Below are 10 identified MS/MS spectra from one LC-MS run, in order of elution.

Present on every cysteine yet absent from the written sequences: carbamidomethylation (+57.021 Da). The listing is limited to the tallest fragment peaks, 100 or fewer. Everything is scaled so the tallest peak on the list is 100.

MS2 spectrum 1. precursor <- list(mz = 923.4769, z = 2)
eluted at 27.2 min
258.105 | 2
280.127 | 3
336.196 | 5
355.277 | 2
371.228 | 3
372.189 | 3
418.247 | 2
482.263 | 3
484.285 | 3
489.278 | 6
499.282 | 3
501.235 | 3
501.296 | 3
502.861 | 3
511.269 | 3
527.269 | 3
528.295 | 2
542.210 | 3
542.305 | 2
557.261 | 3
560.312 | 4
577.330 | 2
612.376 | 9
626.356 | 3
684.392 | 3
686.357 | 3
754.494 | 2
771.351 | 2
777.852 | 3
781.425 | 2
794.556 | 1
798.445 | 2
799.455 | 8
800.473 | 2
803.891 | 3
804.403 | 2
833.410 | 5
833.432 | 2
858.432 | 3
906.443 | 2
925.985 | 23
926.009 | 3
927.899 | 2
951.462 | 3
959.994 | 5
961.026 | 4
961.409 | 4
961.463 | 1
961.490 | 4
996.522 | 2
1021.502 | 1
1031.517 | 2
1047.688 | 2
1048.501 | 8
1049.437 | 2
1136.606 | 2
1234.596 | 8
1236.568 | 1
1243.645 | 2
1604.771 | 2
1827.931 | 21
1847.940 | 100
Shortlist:
1. LKEQLWSQETNATAAR: 0.99
Theoretical neutral mass: 1844.9381 Da
Taxon: Caulobacter vibrioides
Peak annotations:
- b3, 371.23
- y4, 418.25
- b4-NH3, 482.26
- y5, 489.28
- b4, 499.28
- b5, 612.38
- y7-H2O, 686.36
- b6-NH3, 781.43
- b6, 798.45
- y8, 833.41
- y15-NH3++, 858.43
- y9, 961.46
- b8-NH3, 996.52
- y10, 1048.50
- y11, 1234.60
- b10, 1243.65
- y14, 1604.77

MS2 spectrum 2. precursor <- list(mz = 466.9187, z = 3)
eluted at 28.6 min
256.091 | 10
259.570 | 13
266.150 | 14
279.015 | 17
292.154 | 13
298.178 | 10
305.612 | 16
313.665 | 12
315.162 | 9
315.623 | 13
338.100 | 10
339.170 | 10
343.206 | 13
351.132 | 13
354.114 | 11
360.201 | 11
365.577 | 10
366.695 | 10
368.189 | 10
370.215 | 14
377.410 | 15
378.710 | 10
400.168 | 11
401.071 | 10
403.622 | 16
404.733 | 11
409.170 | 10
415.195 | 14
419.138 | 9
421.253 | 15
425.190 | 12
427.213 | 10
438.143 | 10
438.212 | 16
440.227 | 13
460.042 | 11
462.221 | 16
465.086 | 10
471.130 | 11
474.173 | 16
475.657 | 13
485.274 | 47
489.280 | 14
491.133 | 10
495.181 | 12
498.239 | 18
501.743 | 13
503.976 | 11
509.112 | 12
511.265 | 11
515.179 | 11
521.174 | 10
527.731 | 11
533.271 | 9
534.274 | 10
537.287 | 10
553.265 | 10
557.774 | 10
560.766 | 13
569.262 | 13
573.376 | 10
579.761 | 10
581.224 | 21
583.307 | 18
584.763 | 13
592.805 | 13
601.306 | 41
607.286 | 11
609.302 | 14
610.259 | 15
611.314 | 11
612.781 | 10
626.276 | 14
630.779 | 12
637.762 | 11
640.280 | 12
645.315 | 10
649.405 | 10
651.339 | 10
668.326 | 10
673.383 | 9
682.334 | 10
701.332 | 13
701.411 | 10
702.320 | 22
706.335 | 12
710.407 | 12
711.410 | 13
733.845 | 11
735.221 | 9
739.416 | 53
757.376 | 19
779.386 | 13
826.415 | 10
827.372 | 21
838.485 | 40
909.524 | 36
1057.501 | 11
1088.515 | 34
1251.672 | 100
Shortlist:
1. FGGDLAVIHADRK: 0.90
Theoretical neutral mass: 1397.7415 Da
Taxon: Caulobacter vibrioides
Peak annotations:
- y6++, 370.22
- y4, 489.28
- y5-NH3, 609.30
- y6, 739.42
- y7, 838.49
- y8, 909.52
- y12, 1251.67

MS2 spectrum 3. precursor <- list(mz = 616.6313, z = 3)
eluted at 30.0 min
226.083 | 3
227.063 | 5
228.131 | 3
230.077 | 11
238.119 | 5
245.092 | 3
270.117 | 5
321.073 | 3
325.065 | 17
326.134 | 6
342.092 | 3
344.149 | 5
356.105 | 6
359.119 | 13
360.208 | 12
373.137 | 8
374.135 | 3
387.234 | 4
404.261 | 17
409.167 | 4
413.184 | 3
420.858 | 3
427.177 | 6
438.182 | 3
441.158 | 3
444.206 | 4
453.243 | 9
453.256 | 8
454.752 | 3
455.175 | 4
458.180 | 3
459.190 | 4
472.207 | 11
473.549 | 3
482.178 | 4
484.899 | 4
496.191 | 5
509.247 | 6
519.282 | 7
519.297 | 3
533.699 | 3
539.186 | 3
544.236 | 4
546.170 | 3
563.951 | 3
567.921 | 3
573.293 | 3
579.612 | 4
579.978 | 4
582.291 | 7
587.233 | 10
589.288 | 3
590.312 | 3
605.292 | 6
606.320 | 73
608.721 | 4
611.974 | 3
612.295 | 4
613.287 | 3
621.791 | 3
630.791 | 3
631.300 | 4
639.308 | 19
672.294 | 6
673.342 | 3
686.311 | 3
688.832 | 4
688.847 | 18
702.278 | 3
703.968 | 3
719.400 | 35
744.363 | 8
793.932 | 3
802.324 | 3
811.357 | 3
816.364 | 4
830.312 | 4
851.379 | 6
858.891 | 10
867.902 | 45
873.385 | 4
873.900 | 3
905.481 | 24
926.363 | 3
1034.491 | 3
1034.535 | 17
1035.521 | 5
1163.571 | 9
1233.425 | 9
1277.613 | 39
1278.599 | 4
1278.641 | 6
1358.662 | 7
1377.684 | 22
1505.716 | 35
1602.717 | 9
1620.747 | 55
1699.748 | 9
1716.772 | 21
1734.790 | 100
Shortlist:
1. INDEVNEEWISDKTR: 0.99
Theoretical neutral mass: 1846.8697 Da
Taxon: Caulobacter vibrioides
Peak annotations:
- b2, 228.13
- internal ND, 230.08
- b3-NH3, 326.13
- internal NDE, 359.12
- y6++, 360.21
- internal NEE, 373.14
- y3-NH3, 387.23
- y3, 404.26
- a4, 444.21
- y7++, 453.24
- b4-NH3, 455.18
- b4, 472.21
- y8-NH3++, 509.25
- y4, 519.28
- y9-H2O++, 573.29
- y9++, 582.29
- y5-NH3, 589.29
- y5, 606.32
- y10-NH3++, 630.79
- y10++, 639.31
- y11++, 688.85
- y6, 719.40
- y12-H2O++, 744.36
- y14-H2O++, 858.89
- y14++, 867.90
- y7, 905.48
- b8-NH3, 926.36
- y8, 1034.54
- y9, 1163.57
- y10, 1277.61
- y11-H2O, 1358.66
- y12, 1505.72
- y13-H2O, 1602.72
- y13, 1620.75
- y14-H2O, 1716.77
- y14, 1734.79

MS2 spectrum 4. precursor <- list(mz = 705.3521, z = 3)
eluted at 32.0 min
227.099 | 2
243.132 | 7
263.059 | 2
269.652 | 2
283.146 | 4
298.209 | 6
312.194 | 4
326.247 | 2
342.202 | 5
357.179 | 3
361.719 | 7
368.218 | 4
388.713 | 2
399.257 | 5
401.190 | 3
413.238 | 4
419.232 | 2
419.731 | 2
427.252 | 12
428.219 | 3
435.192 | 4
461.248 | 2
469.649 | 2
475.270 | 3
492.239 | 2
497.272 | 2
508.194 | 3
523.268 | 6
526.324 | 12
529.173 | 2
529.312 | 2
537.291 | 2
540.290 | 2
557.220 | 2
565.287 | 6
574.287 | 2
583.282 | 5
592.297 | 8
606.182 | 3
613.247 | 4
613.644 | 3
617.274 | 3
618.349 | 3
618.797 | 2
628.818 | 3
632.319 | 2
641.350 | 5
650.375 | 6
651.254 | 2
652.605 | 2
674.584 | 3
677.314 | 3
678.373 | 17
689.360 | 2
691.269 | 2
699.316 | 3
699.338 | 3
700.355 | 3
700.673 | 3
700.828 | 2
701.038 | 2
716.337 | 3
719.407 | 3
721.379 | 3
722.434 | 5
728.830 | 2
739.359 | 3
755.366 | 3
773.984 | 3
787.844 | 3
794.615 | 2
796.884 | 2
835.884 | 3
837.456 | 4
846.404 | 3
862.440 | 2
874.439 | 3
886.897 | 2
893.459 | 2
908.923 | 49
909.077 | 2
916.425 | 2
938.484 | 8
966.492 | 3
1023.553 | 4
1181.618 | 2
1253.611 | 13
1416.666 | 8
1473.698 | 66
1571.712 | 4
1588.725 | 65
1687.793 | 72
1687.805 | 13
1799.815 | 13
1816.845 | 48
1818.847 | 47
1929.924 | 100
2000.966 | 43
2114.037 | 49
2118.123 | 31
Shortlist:
1. LAIEVDGYAHCINERPTR: 0.99
Theoretical neutral mass: 2113.0375 Da
Taxon: Caulobacter vibrioides
Peak annotations:
- internal IE, 243.13
- b3, 298.21
- internal IEV, 342.20
- a4, 399.26
- internal AIEV, 413.24
- b4, 427.25
- y8++, 523.27
- b5, 526.32
- y4, 529.31
- y9-NH3++, 583.28
- y10-NH3++, 618.80
- b6, 641.35
- p-H2O+++, 699.34
- y12-NH3++, 728.83
- y6-NH3, 755.37
- y14-NH3++, 835.88
- y15++, 908.92
- y10, 1253.61
- y11, 1416.67
- y12, 1473.70
- y13-NH3, 1571.71
- y13, 1588.73
- y14, 1687.79
- y15-NH3, 1799.82
- y15, 1816.85
- y16, 1929.92
- y17, 2000.97
- p, 2114.04

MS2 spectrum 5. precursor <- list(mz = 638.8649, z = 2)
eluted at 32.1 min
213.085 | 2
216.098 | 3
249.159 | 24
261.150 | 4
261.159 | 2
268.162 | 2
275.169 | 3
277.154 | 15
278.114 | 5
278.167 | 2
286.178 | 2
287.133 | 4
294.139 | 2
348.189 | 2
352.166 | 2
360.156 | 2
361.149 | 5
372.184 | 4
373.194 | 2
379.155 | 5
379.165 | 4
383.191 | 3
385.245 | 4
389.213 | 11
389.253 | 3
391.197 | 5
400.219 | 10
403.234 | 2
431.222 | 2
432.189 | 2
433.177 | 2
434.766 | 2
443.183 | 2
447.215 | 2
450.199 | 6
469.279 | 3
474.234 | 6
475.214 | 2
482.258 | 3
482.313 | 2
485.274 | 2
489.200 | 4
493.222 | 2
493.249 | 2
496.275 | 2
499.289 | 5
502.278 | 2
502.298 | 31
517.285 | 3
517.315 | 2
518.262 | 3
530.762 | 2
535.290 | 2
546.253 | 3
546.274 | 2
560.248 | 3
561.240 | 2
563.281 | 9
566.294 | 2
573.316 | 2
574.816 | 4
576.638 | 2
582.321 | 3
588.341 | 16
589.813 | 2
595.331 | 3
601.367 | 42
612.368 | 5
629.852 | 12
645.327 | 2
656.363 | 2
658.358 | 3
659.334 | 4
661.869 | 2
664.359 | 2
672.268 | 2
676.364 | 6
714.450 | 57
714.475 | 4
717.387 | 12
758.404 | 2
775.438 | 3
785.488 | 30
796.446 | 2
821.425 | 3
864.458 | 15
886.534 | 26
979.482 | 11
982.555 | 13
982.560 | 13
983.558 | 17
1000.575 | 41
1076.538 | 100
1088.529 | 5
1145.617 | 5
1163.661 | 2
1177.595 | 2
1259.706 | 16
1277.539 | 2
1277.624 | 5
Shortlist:
1. LYNTAIVIQGGK: 0.99
Theoretical neutral mass: 1275.7187 Da
Taxon: Caulobacter vibrioides
Peak annotations:
- internal NT, 216.10
- a2, 249.16
- y3, 261.16
- b2, 277.15
- internal YN, 278.11
- internal TAI, 286.18
- internal NTA, 287.13
- y4-NH3, 372.18
- internal TAIV, 385.25
- y4, 389.21
- b3, 391.20
- internal NTAI, 400.22
- y9-H2O++, 434.77
- internal YNTA, 450.20
- b4-H2O, 474.23
- b4-NH3, 475.21
- y5-NH3, 485.27
- y5, 502.30
- a5, 535.29
- b5-NH3, 546.25
- b5, 563.28
- y11-H2O++, 573.32
- y11++, 582.32
- y6, 601.37
- b6-H2O, 658.36
- b6-NH3, 659.33
- b6, 676.36
- y7, 714.45
- b7-NH3, 758.40
- b7, 775.44
- y8, 785.49
- y9, 886.53
- y10-H2O, 982.56
- y10-NH3, 983.56
- y10, 1000.58
- y11-H2O, 1145.62

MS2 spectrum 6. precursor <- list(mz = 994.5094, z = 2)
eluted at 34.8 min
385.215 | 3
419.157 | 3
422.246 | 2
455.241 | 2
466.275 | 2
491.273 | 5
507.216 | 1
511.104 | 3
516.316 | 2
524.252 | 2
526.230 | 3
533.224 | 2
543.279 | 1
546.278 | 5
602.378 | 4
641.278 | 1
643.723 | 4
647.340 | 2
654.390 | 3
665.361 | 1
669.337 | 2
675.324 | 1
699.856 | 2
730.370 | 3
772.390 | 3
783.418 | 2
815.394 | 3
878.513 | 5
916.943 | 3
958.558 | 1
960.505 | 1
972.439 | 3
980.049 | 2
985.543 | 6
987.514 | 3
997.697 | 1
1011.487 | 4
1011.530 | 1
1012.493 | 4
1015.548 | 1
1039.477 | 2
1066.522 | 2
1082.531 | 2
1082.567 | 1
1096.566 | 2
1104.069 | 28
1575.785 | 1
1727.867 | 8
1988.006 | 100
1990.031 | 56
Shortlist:
1. FLVMTADKAPAAPDFTHR: 0.90
Theoretical neutral mass: 1986.9986 Da
Taxon: Caulobacter vibrioides
Peak annotations:
- b4, 491.27
- y5, 675.32
- y9, 1011.49
- y9 iso1, 1012.49
- y10, 1082.53
- b15, 1575.79
- y16, 1727.87
- p, 1988.01

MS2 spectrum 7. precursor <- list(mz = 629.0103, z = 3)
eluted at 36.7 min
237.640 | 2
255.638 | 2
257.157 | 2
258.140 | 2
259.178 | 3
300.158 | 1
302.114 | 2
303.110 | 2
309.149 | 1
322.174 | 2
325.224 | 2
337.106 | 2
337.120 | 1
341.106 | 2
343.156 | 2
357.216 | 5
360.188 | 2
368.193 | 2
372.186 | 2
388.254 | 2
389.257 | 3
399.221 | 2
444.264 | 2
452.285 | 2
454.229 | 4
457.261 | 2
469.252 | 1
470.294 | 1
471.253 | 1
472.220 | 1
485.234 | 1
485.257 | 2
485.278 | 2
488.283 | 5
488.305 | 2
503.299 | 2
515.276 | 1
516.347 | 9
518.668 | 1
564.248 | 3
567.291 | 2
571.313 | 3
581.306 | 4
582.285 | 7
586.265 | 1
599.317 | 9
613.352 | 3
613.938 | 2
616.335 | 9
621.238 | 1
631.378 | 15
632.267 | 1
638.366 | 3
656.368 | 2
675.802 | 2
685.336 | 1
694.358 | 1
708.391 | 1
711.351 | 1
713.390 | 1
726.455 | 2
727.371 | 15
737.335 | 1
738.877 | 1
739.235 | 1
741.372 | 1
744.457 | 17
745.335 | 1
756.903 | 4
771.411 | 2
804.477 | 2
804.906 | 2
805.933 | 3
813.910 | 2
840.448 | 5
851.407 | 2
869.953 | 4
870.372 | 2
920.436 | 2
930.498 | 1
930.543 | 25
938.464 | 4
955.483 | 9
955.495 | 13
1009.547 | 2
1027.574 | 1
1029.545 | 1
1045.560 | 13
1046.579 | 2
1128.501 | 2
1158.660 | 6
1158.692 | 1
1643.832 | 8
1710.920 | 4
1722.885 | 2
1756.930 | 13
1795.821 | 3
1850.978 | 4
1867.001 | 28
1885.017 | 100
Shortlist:
1. KLDNQQLDWLDKLQK: 0.99
Theoretical neutral mass: 1884.0105 Da
Taxon: Caulobacter vibrioides
Peak annotations:
- y2-NH3, 258.14
- b5++, 300.16
- internal DW, 302.11
- b3, 357.22
- y3, 388.25
- b4-NH3, 454.23
- y7-NH3++, 457.26
- internal LDKL, 470.29
- b4, 471.25
- internal QQLD, 485.23
- y4, 516.35
- y9-NH3++, 571.31
- b5-H2O, 581.31
- b5-NH3, 582.29
- b5, 599.32
- y5, 631.38
- b11++, 685.34
- y6-H2O, 726.46
- b6, 727.37
- y6, 744.46
- b13++, 805.93
- y13-NH3++, 813.91
- b7, 840.45
- b14++, 869.95
- y7, 930.54
- b8-NH3, 938.46
- b8, 955.48
- y8-H2O, 1027.57
- y8, 1045.56
- y9, 1158.66
- y13, 1643.83
- y14, 1756.93
- p, 1885.02

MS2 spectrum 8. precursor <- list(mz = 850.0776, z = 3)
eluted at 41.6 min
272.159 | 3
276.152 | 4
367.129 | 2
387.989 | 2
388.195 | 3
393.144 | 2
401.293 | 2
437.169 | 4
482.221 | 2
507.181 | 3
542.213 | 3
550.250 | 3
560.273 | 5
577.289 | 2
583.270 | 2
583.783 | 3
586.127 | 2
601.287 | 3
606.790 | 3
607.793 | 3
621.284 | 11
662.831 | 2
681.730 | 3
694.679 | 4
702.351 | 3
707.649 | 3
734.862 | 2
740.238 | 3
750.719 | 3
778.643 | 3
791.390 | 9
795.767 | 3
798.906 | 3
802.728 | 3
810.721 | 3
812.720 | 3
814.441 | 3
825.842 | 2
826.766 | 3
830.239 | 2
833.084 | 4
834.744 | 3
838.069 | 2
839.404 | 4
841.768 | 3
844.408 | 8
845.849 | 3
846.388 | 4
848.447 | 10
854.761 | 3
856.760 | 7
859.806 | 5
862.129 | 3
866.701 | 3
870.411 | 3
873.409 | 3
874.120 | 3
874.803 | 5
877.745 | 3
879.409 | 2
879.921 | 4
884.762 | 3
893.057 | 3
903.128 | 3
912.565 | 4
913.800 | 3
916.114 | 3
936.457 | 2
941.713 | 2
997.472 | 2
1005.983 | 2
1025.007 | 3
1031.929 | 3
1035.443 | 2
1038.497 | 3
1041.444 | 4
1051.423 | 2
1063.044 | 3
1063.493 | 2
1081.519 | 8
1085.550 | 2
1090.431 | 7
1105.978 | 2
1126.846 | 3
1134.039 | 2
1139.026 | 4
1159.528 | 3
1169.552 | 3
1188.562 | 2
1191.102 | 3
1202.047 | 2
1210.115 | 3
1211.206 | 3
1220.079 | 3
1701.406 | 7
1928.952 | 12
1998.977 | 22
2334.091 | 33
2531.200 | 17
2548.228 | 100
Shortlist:
1. LTGDYAGLYQAALDHLDTAGPEEK: 0.90
Theoretical neutral mass: 2547.2129 Da
Taxon: Caulobacter vibrioides
Peak annotations:
- b3, 272.16
- y2, 276.15
- b5, 550.25
- b6, 621.28
- y12++, 662.83
- b8, 791.39
- p-NH3+++, 844.41
- y8, 846.39
- y16-H2O++, 870.41
- y16++, 879.41
- b9-H2O, 936.46
- b21-H2O++, 1063.49
- y20++, 1081.52
- y21++, 1139.03
- y19, 1998.98
- y22, 2334.09

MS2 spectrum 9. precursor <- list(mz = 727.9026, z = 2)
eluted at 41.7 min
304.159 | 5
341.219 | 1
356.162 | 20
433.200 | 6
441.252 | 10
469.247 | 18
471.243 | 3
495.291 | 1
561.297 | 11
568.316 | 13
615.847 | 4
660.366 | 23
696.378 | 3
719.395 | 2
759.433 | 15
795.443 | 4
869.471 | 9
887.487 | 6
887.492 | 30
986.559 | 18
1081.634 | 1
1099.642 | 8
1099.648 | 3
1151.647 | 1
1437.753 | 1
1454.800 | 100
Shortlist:
1. (pyro)-QIMLVQVVKEER: 0.99
Theoretical neutral mass: 1453.7963 Da
Taxon: Caulobacter vibrioides
Peak annotations:
- y2, 304.16
- internal LVQ, 341.22
- b3, 356.16
- y3, 433.20
- a4, 441.25
- b4, 469.25
- y4, 561.30
- b5, 568.32
- y10++, 615.85
- y5, 660.37
- b6, 696.38
- p-NH3++, 719.40
- y6, 759.43
- b7, 795.44
- y7, 887.49
- y8, 986.56
- y9-H2O, 1081.63
- y9, 1099.65
- b10, 1151.65
- p, 1454.80

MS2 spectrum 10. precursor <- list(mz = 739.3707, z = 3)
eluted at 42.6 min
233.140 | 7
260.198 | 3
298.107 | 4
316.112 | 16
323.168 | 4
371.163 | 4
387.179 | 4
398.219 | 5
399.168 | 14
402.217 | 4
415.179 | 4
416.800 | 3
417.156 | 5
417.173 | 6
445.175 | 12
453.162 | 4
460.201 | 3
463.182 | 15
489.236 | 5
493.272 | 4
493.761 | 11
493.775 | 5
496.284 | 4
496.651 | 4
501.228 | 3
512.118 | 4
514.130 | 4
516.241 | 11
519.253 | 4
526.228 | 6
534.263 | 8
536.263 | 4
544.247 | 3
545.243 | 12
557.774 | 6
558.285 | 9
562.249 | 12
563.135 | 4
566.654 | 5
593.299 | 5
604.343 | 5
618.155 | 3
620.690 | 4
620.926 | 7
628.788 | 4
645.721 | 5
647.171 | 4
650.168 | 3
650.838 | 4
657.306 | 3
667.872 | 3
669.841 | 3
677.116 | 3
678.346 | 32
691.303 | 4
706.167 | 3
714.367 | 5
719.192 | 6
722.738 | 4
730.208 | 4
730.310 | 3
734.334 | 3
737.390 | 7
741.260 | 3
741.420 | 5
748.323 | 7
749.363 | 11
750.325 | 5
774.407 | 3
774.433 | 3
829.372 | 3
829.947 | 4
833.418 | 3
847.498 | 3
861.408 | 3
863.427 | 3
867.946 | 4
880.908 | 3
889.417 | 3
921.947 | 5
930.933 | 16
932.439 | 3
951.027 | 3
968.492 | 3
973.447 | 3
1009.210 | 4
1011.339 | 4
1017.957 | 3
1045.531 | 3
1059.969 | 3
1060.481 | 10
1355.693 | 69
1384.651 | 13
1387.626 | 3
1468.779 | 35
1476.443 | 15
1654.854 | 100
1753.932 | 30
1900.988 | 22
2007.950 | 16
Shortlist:
1. EGEFVWIGLAEPDEAELRR: 0.90
Theoretical neutral mass: 2215.0909 Da
Taxon: Caulobacter vibrioides
Peak annotations:
- b3-H2O, 298.11
- b3, 316.11
- b4-H2O, 445.18
- b4, 463.18
- b5-H2O, 544.25
- y9++, 557.77
- b5, 562.25
- y10++, 593.30
- y12-NH3++, 669.84
- y12++, 678.35
- b6-H2O, 730.31
- b6, 748.32
- a7, 833.42
- b7, 861.41
- y8-NH3, 968.49
- y12, 1355.69
- y13, 1468.78
- y14, 1654.85
- y15, 1753.93
- y16, 1900.99

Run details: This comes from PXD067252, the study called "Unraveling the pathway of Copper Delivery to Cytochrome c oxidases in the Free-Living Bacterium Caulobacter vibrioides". The biological material was derived from Caulobacter vibrioides NA1000. The sample: strain: NA1000; material: whole cells. Protease used: trypsin. The spectra were recorded on timsTOF Pro.